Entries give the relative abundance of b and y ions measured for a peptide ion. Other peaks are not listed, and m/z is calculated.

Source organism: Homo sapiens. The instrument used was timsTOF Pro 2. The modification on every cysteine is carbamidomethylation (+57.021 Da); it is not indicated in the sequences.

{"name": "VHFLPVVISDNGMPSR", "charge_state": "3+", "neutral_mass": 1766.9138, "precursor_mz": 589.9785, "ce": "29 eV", "peak_mz": [863.368, 497.287, 359.204, 594.340, 792.477, 611.335, 976.452, 490.244, 1278.684, 776.336, 661.309, 547.266, 693.408, 905.561, 384.203, 992.593], "ab": [100, 97, 87, 82, 80, 78, 77, 62, 58, 57, 48, 43, 42, 37, 20, 18], "label": ["y8", "b4", "y3", "b5", "b7", "b11++", "y9", "y4", "b12", "y7", "y6", "y5", "b6", "b8", "b3", "b9"]}

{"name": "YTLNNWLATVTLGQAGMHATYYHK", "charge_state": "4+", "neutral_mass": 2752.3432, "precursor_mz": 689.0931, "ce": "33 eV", "peak_mz": [554.256, 792.367, 738.856, 606.288, 789.380, 492.245, 919.442, 610.298, 838.914, 905.452, 653.804, 682.314, 782.383, 447.235, 1577.753, 284.172, 1107.504, 1178.541], "ab": [100, 98, 87, 83, 75, 71, 63, 62, 54, 54, 38, 36, 35, 33, 32, 16, 16, 16], "label": ["y9++", "b6", "y13++", "b5", "y14++", "b4", "y7", "y4", "y15++", "b7", "y11++", "y12++", "y6", "y3", "y14", "y2", "y9", "y10"]}

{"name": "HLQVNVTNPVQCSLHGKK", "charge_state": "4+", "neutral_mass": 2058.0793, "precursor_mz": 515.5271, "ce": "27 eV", "peak_mz": [577.311, 528.785, 906.479, 478.277, 792.436, 634.332, 592.320, 396.722, 957.493, 691.389, 1056.562, 829.435, 669.404, 332.229, 1153.615, 379.209, 251.150, 469.288, 582.372], "ab": [100, 55, 50, 49, 48, 40, 36, 35, 35, 32, 31, 22, 20, 18, 18, 17, 12, 8, 8], "label": ["y10++", "y9++", "b8", "b4", "b7", "y11++", "b5", "b7++", "y8", "b6", "y9", "y7", "y6", "y3", "y10", "b3", "b2", "y4", "y5"]}

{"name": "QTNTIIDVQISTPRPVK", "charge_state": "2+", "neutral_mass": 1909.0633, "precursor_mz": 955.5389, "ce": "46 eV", "peak_mz": [1124.679, 596.388, 558.288, 445.204, 1025.610, 1239.706, 697.436, 784.468, 1352.790, 1566.921, 1567.844], "ab": [100, 91, 89, 84, 84, 62, 60, 29, 24, 24, 22], "label": ["y10", "y5", "b5", "b4", "y9", "y11", "y6", "y7", "y12", "y14", "b14"]}

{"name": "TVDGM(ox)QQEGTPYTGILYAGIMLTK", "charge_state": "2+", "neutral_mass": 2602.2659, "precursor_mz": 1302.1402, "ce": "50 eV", "peak_mz": [648.266, 1009.575, 733.428, 492.285, 1063.436, 1540.844, 662.391, 605.369], "ab": [100, 51, 39, 36, 35, 27, 14, 13], "label": ["b6", "y9", "y7", "y4", "b10", "y14", "y6", "y5"]}

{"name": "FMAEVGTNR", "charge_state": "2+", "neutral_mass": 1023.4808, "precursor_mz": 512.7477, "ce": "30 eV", "peak_mz": [675.342, 546.299, 447.231, 746.379, 175.119, 279.116], "ab": [100, 78, 65, 52, 50, 50], "label": ["y6", "y5", "y4", "y7", "y1", "b2"]}

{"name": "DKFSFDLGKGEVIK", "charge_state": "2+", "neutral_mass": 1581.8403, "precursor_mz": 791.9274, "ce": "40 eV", "peak_mz": [740.325, 244.129, 958.557, 478.230, 730.446, 843.530, 625.298, 1339.726, 1192.657, 260.197, 1436.742, 359.265, 545.329, 488.308, 391.198, 1038.526, 853.409, 673.424, 910.430, 1095.547, 1105.625, 1323.658], "ab": [100, 98, 71, 66, 65, 49, 48, 47, 45, 43, 42, 40, 34, 32, 31, 30, 26, 25, 22, 10, 10, 10], "label": ["b6", "b2", "y9", "b4", "y7", "y8", "b5", "y12", "y11", "y2", "b13", "y3", "y5", "y4", "b3", "b9", "b7", "y6", "b8", "b10", "y10", "b12"]}

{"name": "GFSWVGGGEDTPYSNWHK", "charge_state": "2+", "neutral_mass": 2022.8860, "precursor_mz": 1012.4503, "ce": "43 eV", "peak_mz": [470.251, 584.294, 1546.692, 671.326, 1032.490, 634.298, 292.129, 1447.624, 931.442], "ab": [100, 91, 87, 73, 69, 67, 24, 24, 22], "label": ["y3", "y4", "y14", "y5", "y8", "b6", "b3", "y13", "y7"]}

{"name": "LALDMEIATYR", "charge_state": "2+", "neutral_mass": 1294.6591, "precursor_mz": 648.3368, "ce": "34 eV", "peak_mz": [1111.545, 673.323, 439.230, 883.434, 298.213, 510.267, 998.461, 752.394, 623.351, 413.239], "ab": [100, 82, 71, 66, 60, 59, 46, 44, 43, 12], "label": ["y9", "b6", "y3", "y7", "b3", "y4", "y8", "y6", "y5", "b4"]}

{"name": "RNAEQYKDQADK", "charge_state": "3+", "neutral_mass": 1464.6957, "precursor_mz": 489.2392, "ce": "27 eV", "peak_mz": [599.290, 576.262, 461.235, 471.231, 342.188, 503.241, 598.283, 762.353, 271.151, 867.421, 704.357, 434.214, 352.682, 660.302, 995.479, 567.270, 381.680, 890.448], "ab": [100, 74, 63, 51, 49, 49, 49, 46, 41, 38, 35, 31, 25, 23, 23, 20, 19, 7], "label": ["b5", "y5", "y4", "b4", "b3", "b8++", "y10++", "b6", "b2", "y7", "y6", "y7++", "y6++", "b11++", "y8", "b9++", "b6++", "b7"]}

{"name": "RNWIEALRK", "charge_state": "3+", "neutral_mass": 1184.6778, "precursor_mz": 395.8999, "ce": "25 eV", "peak_mz": [616.378, 699.357, 303.214, 487.335, 570.315, 457.231, 416.298, 729.462, 271.151], "ab": [100, 62, 55, 53, 36, 33, 29, 29, 23], "label": ["y5", "b5", "y2", "y4", "b4", "b3", "y3", "y6", "b2"]}

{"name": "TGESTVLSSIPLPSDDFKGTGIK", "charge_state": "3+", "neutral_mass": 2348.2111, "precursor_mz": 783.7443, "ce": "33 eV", "peak_mz": [687.867, 744.409, 966.483, 288.119, 375.151, 1031.557, 1277.674, 582.798, 831.441, 603.382, 787.925, 980.505, 1374.726, 688.351, 1164.589, 887.983, 534.272, 575.267, 750.451], "ab": [100, 97, 67, 61, 57, 46, 46, 39, 36, 33, 30, 30, 28, 20, 16, 14, 13, 13, 13], "label": ["y13++", "y14++", "b19++", "b3", "b4", "y20++", "y12", "y11++", "y16++", "y6", "y15++", "y9", "y13", "b7", "y11", "y17++", "y10++", "b6", "y7"]}

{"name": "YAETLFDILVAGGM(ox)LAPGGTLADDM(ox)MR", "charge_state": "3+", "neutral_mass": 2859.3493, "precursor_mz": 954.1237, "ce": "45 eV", "peak_mz": [590.260, 725.350, 1066.546, 953.461, 867.370, 1179.513, 1236.651, 683.249], "ab": [100, 81, 63, 54, 51, 38, 35, 16], "label": ["y11++", "b6", "b9", "b8", "y7", "y11", "b11", "y5"]}